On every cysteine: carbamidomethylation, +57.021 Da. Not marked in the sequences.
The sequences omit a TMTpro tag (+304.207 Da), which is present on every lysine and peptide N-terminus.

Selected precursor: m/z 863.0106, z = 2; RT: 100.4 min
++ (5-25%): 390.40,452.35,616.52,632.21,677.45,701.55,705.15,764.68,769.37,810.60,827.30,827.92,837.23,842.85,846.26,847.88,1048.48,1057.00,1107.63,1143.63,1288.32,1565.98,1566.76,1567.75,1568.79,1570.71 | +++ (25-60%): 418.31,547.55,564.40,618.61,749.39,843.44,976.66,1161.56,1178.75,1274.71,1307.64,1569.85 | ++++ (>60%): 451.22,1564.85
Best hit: IEAMDPSILK, 99%
Modifications: only the fixed ones | Calculated mass: 1724.0039 Da | Bonds covered: 8 of 9 | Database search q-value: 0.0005 | Source protein: Vesicle-fusing ATPase (Nsf, P46460) | Precursor neutral mass: 1724.007 Da | Cleavage: one end was not made by the enzyme | Stretches of unproven order: D5-P6
Peak labels: a1 (390.40), b1 (418.31), y1 (451.22), y1 M+1 (452.35), b2 (547.55), y2 (564.40), b3 (618.61), y3 (677.45), b4 (749.39), y4 (764.68), b5-H2O (846.26), y6 (976.66), b7 (1048.48), y7 (1107.63), b8-H2O (1143.63), b8 (1161.56), y8 (1178.75), b9 (1274.71), y9 (1307.64)

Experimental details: The sample was taken from Mus musculus. Recorded for this sample: material: retina; mixed conditions: nine mouse strains at 4, 12 and 18 months, both sexes, plus pooled carrier channel. Enzyme used for proteolysis: trypsin. Tandem mass spectra were obtained on Orbitrap Eclipse by means of CID fragmentation. Low-resolution MS/MS; allow 0.5 m/z on fragment masses.